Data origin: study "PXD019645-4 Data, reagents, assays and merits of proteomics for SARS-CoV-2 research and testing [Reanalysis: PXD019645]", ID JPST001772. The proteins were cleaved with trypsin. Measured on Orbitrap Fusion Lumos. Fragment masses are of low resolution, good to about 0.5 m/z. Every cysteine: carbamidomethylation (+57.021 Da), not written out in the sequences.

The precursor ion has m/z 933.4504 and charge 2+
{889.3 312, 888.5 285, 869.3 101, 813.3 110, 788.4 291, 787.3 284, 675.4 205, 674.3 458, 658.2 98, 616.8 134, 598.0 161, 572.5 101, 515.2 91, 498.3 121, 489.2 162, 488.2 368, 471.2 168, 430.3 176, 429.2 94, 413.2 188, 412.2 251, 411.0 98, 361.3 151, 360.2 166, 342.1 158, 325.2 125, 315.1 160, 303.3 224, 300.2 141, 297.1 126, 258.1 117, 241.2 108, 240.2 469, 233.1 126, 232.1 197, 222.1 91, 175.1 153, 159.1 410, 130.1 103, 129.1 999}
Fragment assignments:
| m/z | ion |
|---|---|
| 175.1 | y1 |
| 232.1 | y2 |
| 360.2 | y3 |
| 488.2 | y4 |
| 674.3 | y5 |
| 787.3 | y6 |
| 888.5 | y7 |
| 258.1 | b2 |
| 315.1 | b3 |
| 430.3 | b4 |
| 342.1 | y3-H2O |
| 471.2 | y4-NH3 |
| 240.2 | b2-H2O |
| 297.1 | b3-H2O |
| 412.2 | b4-H2O |
| 813.3 | b7-H2O |
| 159.1 | Imm-W |
| 489.2 | y4 M+1 |
| 675.4 | y5 M+1 |
Candidate: EKGDWSQFTLWQQGR (confident, 99%)
Molecular formula: C84H120N24O25; Mass error: +0.3 ppm; Matched intensity: 53%; Bond coverage: 10 of 14; Order not fixed by the main ion series: E1-K2, W5-F8